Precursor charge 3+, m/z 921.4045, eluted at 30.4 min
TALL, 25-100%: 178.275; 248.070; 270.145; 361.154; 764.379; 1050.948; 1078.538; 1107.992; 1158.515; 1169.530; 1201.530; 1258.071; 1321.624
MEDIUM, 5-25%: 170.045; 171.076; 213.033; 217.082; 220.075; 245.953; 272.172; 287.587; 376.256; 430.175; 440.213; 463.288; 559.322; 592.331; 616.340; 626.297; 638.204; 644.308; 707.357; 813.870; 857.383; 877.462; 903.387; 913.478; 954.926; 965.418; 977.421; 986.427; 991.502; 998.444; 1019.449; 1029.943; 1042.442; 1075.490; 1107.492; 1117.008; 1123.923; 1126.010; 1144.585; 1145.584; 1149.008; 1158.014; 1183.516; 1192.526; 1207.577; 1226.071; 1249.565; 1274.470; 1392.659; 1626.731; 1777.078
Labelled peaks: nothing assigned
Likeliest peptide: no reliable match

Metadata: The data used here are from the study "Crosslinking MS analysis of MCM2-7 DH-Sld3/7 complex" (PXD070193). Species: Saccharomyces cerevisiae. Protease: trypsin. Data acquired on Orbitrap Fusion Lumos.